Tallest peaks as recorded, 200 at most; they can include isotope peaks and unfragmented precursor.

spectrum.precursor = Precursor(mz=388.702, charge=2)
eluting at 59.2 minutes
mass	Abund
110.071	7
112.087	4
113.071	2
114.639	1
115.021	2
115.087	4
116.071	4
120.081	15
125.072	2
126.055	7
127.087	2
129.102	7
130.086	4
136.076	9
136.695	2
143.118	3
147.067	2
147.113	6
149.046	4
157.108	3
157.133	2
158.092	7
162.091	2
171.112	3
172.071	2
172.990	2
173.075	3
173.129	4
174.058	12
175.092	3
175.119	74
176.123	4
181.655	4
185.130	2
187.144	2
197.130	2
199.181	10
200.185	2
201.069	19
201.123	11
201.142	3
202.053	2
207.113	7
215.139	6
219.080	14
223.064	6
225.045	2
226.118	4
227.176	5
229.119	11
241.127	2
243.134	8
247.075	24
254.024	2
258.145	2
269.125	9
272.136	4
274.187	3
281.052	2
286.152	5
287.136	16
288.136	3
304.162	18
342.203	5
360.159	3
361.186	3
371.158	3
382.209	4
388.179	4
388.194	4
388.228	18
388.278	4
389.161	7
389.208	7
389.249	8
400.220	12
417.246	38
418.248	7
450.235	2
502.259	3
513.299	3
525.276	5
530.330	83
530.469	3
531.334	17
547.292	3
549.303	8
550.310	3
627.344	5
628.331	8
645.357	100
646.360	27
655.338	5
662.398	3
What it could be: {"MDLVNGK": "high, 90%"}
PTMs: none; Chemical formula: C32H57N9O11S; Bonds covered: 4 of 6; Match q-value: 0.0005; Species: Mycobacterium tuberculosis; Stretches of unproven order: V4-G6
Explained peaks:
y6+	645.357
y5+	530.330
y4+	417.246
y6+ isotope	646.360
b2+	247.075
y5+ isotope	531.334
a2+	219.080
y4-NH3+	400.220
internal-DL-CO	201.123
internal-DL	229.119
y6-NH3+	628.331
y1-H2O+	129.102
y4+ isotope	418.248
y1+	147.113
y6-H2O+	627.344
y1-NH3+	130.086
b3+	360.159
y5-NH3+	513.299
internal-NG	172.071

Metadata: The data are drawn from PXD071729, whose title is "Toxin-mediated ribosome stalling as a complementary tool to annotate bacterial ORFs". Species: Mycobacterium tuberculosis H37Rv. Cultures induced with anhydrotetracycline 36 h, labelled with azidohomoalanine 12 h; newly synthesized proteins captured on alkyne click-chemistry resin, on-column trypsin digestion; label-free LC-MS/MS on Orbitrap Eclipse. Protease: trypsin. Instrument used: Orbitrap Eclipse.